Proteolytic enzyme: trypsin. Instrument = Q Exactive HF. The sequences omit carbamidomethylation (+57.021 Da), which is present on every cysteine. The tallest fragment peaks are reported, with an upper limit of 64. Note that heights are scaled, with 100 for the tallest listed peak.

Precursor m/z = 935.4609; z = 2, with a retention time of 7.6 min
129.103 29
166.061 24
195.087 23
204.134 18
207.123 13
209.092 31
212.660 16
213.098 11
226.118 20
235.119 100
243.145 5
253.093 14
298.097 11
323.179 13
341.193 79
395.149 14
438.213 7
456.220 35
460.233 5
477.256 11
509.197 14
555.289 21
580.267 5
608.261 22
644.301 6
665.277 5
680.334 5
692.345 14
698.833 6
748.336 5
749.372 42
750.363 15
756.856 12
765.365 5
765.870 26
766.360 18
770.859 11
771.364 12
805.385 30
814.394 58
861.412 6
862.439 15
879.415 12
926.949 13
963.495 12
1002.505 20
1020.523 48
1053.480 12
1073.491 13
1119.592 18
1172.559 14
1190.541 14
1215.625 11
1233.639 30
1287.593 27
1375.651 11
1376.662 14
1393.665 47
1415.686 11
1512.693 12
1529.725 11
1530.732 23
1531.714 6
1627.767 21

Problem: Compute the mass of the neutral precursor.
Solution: (m/z − 1.00728) × 2 = 1868.907 Da.

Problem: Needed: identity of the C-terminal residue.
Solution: Lysine, symbol K.

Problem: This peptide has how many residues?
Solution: 17 residues.

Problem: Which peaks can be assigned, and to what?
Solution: 204.134 [y2], 341.193 [y3], 456.220 [y4], 555.289 [y5], 692.345 [y6], 749.372 [y7], 862.439 [y8], 963.495 [y9], 1020.523 [y10], 1119.592 [y11], 1233.639 [y12], 1393.665 [y13], 1530.732 [y14], 765.870 [y14^2], 1627.767 [y15], 814.394 [y15^2], 243.145 [b2], 477.256 [b4], 1529.725 [b14], 765.365 [b14^2], 129.103 [y1-18], 438.213 [y4-18], 1002.505 [y10-18], 1215.625 [y12-18], 1375.651 [y13-18], 1376.662 [y13-17], 805.385 [y15-18^2], 226.118 [b2-17], 460.233 [b4-17], 1512.693 [b14-17], 756.856 [b14-17^2], 926.949 [precursor-17^2], 195.087 [GH internal], 207.123 [PH-28 internal], 235.119 [PH internal], 253.093 [DH internal], 298.097 [HC internal], 395.149 [PHC internal], 608.261 [PHCNV internal]

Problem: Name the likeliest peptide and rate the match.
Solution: NKPHCNVGTIGHVDHGK, probability 99%

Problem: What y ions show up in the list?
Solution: y2, y3, y4, y5, y6, y7, y8, y9, y10, y11, y12, y13, y14 and y15.

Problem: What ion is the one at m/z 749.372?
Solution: The signal at m/z 749.372 corresponds to y7, namely the last 7 residues (GHVDHGK), charge 1+.

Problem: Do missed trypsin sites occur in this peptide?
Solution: No missed sites.

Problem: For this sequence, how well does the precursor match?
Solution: Computed m/z 935.4605, giving +0.5 ppm error.